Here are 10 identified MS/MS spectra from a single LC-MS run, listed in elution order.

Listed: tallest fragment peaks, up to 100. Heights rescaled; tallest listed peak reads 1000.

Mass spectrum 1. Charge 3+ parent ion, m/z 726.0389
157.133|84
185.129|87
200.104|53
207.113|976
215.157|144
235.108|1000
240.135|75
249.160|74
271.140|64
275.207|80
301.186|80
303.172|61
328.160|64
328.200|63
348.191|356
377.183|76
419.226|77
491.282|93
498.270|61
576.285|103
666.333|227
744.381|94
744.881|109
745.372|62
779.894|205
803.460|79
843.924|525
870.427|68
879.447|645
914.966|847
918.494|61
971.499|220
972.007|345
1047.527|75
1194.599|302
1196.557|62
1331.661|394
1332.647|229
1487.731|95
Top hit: AYIAAGAAGVHFEDQLASEKK, 99%
Peak assignments:
- internal-IA-CO, 157.133
- internal-IA, 185.129
- internal-AAG, 200.104
- a2, 207.113
- b2, 235.108
- internal-AAGA, 271.140
- y2, 275.207
- b3, 348.191
- b4, 419.226
- y4, 491.282
- y11^2, 666.333
- y13^2, 744.381
- y13^2 iso1, 744.881
- y14^2, 779.894
- y7, 803.460
- y16^2, 843.924
- y17-H2O^2, 870.427
- y17^2, 879.447
- y18^2, 914.966
- y8, 918.494
- y19^2, 971.499
- y19^2 iso1, 972.007
- y9, 1047.527
- y10, 1194.599
- y11, 1331.661
- y13, 1487.731

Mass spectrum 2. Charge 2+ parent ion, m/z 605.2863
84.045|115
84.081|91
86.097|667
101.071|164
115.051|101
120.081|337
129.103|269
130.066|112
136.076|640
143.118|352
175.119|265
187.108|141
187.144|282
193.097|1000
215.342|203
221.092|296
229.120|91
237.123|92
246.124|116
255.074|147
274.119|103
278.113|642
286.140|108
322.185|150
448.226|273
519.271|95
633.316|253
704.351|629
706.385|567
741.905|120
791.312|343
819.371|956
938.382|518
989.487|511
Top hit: GYGLDANASWR, 99%
Peak assignments:
- L/I immonium, 86.097
- Y immonium, 136.076
- y1, 175.119
- a2, 193.097
- b2, 221.092
- internal-LD, 229.120
- internal-SW-CO, 246.124
- internal-SW, 274.119
- b3, 278.113
- internal-GLD, 286.140
- y3, 448.226
- y4, 519.271
- y5, 633.316
- y6, 704.351
- y7, 819.371
- y9, 989.487

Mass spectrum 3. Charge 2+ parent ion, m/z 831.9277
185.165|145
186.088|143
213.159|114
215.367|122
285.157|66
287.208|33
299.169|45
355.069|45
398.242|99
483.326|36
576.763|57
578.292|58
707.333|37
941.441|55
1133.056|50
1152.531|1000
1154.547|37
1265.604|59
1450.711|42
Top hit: LVGQLPNSFESTNTR, 90%
Peak assignments:
- a2, 185.165
- internal-GQ, 186.088
- b2, 213.159
- internal-VGQ, 285.157
- b4, 398.242
- y10^2, 576.763
- y5, 578.292
- y6, 707.333
- y8, 941.441
- y10, 1152.531
- y11, 1265.604
- y13, 1450.711

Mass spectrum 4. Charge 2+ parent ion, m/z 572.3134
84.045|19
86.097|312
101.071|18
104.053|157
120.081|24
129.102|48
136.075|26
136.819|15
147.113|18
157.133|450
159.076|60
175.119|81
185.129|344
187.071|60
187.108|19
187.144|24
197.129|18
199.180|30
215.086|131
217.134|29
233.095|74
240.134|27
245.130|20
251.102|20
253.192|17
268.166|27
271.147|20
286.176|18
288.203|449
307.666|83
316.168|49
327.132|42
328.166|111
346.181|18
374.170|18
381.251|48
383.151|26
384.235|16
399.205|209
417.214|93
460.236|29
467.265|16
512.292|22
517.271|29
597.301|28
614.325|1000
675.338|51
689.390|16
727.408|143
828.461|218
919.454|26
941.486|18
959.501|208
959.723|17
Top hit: AIMTLPGGDLR, 99%
Peak assignments:
- L/I immonium, 86.097
- M immonium, 104.053
- a2, 157.133
- y1, 175.119
- b2, 185.129
- internal-MT-H2O, 215.086
- internal-MT, 233.095
- internal-IM, 245.130
- internal-LPG, 268.166
- y2, 288.203
- y6^2, 307.666
- b3, 316.168
- internal-PGGD, 327.132
- internal-IMT-H2O, 328.166
- internal-IMT, 346.181
- b4-H2O, 399.205
- b4, 417.214
- b5-H2O, 512.292
- y5, 517.271
- y6-NH3, 597.301
- y6, 614.325
- y7, 727.408
- y8, 828.461
- y9-H2O, 941.486
- y9, 959.501

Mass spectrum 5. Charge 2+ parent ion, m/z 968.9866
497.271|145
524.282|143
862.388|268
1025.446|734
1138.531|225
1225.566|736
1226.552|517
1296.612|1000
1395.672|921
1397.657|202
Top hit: LAGNSVVASIYGGEDISER, 90%
Peak assignments:
- b6-H2O, 524.282
- y8, 862.388
- y9, 1025.446
- y10, 1138.531
- y11, 1225.566
- y12, 1296.612
- y13, 1395.672

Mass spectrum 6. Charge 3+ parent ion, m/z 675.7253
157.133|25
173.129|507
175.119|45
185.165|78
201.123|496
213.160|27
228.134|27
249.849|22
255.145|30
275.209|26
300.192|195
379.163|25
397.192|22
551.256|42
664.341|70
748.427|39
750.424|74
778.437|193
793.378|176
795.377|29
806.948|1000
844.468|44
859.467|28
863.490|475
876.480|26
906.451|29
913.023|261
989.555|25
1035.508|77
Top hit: SIVLGGGNLTLRPVNYVPR, 90%
Peak assignments:
- a2, 173.129
- y1, 175.119
- internal-IV-CO, 185.165
- b2, 201.123
- internal-IV, 213.160
- internal-NL, 228.134
- y2-NH3, 255.145
- b3, 300.192
- y14^2, 778.437
- y15^2, 806.948
- y7, 844.468
- y16^2, 863.490
- y17^2, 913.023

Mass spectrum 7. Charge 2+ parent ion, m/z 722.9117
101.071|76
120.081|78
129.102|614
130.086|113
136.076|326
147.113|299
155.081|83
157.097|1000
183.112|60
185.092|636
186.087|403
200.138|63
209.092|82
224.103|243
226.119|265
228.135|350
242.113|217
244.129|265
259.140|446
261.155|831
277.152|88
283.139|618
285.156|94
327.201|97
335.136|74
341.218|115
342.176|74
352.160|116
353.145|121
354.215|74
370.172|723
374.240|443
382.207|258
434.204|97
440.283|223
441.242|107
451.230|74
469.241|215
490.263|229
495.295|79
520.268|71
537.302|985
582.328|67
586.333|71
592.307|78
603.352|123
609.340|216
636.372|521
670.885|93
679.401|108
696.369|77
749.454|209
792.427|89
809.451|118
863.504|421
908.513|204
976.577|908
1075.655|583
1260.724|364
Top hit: SPGQVLNIVYLNK, 99%
Peak assignments:
- Q immonium, 101.071
- y1-H2O, 129.102
- y1-NH3, 130.086
- Y immonium, 136.076
- y1, 147.113
- internal-PG, 155.081
- a2, 157.097
- b2, 185.092
- internal-GQ, 186.087
- internal-QV-CO, 200.138
- b3-H2O, 224.103
- internal-QV, 228.135
- b3, 242.113
- y2-NH3, 244.129
- y2, 261.155
- internal-PGQ, 283.139
- internal-GQV, 285.156
- internal-VLN, 327.201
- internal-QVL, 341.218
- a4, 342.176
- b4-H2O, 352.160
- b4-NH3, 353.145
- b4, 370.172
- y3, 374.240
- internal-PGQV, 382.207
- internal-VLNI, 440.283
- a5, 441.242
- b5-H2O, 451.230
- b5, 469.241
- internal-NIVY, 490.263
- internal-PGQVL, 495.295
- y4, 537.302
- b6, 582.328
- y5, 636.372
- y12-NH3^2, 670.885
- y12^2, 679.401
- b7, 696.369
- y6, 749.454
- b8-NH3, 792.427
- b8, 809.451
- y7, 863.504
- b9, 908.513
- y8, 976.577
- y9, 1075.655
- y11, 1260.724

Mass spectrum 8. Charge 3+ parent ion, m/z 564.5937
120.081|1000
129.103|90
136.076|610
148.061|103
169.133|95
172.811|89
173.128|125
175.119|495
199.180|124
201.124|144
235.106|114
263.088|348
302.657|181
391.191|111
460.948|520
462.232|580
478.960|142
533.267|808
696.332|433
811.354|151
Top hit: NSFSLAGGFDYAATDR, 90%
Peak assignments:
- F immonium, 120.081
- Y immonium, 136.076
- internal-SL-CO, 173.128
- y1, 175.119
- internal-SL, 201.124
- internal-SF, 235.106
- y3, 391.191
- y4, 462.232
- y5, 533.267
- y6, 696.332
- y7, 811.354

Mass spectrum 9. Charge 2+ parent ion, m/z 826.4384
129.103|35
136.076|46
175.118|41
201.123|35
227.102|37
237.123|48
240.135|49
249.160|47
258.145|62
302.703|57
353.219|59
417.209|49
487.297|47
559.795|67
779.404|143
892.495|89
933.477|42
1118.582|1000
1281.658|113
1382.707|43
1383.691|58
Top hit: LGVTYPEIYEIQAR, 99%
Peak assignments:
- Y immonium, 136.076
- y1, 175.118
- internal-VT, 201.123
- internal-PE, 227.102
- internal-GVT-H2O, 240.135
- internal-GVT, 258.145
- b4-H2O, 353.219
- y4, 487.297
- y9^2, 559.795
- y6, 779.404
- y7, 892.495
- y9, 1118.582
- y10, 1281.658
- y11, 1382.707

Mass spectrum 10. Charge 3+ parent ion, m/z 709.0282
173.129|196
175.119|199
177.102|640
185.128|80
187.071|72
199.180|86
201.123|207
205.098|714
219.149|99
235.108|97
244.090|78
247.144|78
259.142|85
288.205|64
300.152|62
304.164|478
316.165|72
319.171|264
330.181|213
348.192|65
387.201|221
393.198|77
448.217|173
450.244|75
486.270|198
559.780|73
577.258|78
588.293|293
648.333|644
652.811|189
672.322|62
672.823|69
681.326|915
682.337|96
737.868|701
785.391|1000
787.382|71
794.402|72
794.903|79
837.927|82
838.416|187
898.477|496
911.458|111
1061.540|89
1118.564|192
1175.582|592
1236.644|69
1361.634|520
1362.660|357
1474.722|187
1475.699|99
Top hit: GFVFSILGEGGYIHSLEGSR, 99%
Peak assignments:
- internal-SI-CO, 173.129
- y1, 175.119
- a2, 177.102
- internal-GE, 187.071
- internal-SI, 201.123
- b2, 205.098
- internal-FV-CO, 219.149
- internal-FS, 235.108
- internal-FV, 247.144
- b3, 304.164
- y3, 319.171
- internal-FSI-H2O, 330.181
- internal-FSI, 348.192
- y7^2, 393.198
- y4, 448.217
- y10^2, 559.780
- y11^2, 588.293
- y6, 648.333
- y12^2, 652.811
- y13-H2O^2, 672.322
- y13-NH3^2, 672.823
- y13^2, 681.326
- y14^2, 737.868
- y7, 785.391
- y15^2, 794.402
- y15^2 iso1, 794.903
- y16^2, 837.927
- y8, 898.477
- y17^2, 911.458
- y9, 1061.540
- y10, 1118.564
- y11, 1175.582
- y13, 1361.634
- y14, 1474.722

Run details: Biofilms were scraped from the walls of a nuclear facility storage pool at four locations. Each sample was analysed once by metaproteomics to identify taxa and compare the functions of the two main genera. Conditions of this sample: organism: biofilm bacterial community (Sphingomonas, Caulobacter, Acidovorax); material: biofilm scraped from pool wall; setting: storage pool for radioactive materials in a nuclear facility. Proteolysis: trypsin. Data acquired on Q Exactive HF.